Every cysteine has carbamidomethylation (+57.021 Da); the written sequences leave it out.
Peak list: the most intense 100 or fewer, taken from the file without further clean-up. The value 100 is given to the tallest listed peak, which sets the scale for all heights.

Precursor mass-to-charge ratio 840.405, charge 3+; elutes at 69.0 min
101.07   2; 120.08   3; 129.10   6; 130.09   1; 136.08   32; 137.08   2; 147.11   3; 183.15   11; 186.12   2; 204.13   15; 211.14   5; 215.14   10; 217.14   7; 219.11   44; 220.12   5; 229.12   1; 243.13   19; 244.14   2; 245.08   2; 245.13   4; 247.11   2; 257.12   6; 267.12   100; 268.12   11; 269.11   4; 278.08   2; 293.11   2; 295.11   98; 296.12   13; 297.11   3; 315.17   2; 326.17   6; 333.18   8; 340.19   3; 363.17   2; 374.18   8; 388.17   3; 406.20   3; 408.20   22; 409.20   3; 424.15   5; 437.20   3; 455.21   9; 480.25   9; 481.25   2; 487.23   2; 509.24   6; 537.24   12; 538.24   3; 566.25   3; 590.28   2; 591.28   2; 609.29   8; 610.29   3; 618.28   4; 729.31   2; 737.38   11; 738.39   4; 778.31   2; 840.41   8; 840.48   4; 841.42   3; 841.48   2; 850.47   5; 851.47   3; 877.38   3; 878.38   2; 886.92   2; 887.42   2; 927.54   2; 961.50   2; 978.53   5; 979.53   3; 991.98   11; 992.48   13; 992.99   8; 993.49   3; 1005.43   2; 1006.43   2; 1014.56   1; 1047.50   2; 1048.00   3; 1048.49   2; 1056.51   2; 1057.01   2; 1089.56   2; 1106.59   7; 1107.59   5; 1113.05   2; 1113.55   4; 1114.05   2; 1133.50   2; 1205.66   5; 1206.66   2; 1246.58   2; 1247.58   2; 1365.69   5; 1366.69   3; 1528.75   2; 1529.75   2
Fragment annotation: y1+ at 147.11; y2+ at 204.13; y3+ at 333.18; y4+ at 480.25; y5+ at 609.29; y6+ at 737.38; y7+ at 850.47; y8+ at 978.53; y9+ at 1106.59; y10+ at 1205.66; y11+ at 1365.69; y12+ at 1528.75; y14++ at 886.92; y16++ at 991.98; y17++ at 1056.51; y18++ at 1113.05; b2+ at 295.11; b3+ at 408.20; b4+ at 537.24; y1-H2O+ at 129.10; y1-NH3+ at 130.09; y2-H2O+ at 186.12; y3-H2O+ at 315.17; y8-NH3+ at 961.50; y9-NH3+ at 1089.56; y17-H2O++ at 1047.50; a2+ at 267.12; a4+ at 509.24; internal-PI-CO at 183.15; internal-PI at 211.14; internal-IE-CO at 215.14; internal-MI-CO at 217.14; internal-ID at 229.12; internal-IE at 243.13; internal-DE at 245.08; internal-MI at 245.13; internal-QQ at 257.12; internal-EY at 293.11; internal-PID at 326.17; internal-IEP at 340.19; internal-MIE at 374.18; internal-CVQ at 388.17; internal-EPID at 455.21; internal-PIDEY at 618.28; internal-PIDEYC at 778.31; imm(Q) at 101.07; imm(F) at 120.08; imm(Y) at 136.08; imm(Y) isotope at 137.08; internal-IE isotope at 244.14; a2+ isotope at 268.12; b2+ isotope at 296.12; b3+ isotope at 409.20; y4+ isotope at 481.25; b4+ isotope at 538.24; y5+ isotope at 610.29; y6+ isotope at 738.39; y7+ isotope at 851.47; y14++ isotope at 887.42; y8+ isotope at 979.53; y16++ isotope at 992.48; y16++ 2nd isotope at 992.99; y16++ 3rd isotope at 993.49; y17-H2O++ isotope at 1048.00; y17++ isotope at 1057.01; y9+ isotope at 1107.59; y18++ isotope at 1113.55; y18++ 2nd isotope at 1114.05; y10+ isotope at 1206.66; y11+ isotope at 1366.69; y12+ isotope at 1529.75
Best candidate: YMIEPIDEYCVQQLKEFEGK
How sure: 99%
Formula: C113H171N25O36S2; Monoisotopic mass: 2518.1760 Da; Intensity explained: 84%; Cleavages seen: 16 of 19; Protein's organism: Homo sapiens; Observed mass: 2518.193 Da

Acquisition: The sample under study is from Homo sapiens. Conditions of this sample: clinical group: histologically normal; time: adult; material: CD8+ T cells; extract: basic reversed-phase peptide fractionation; method: basic reversed-phase fractionation, LTQ Orbitrap Velos; fraction: 20. Fragmentation was done with HCD.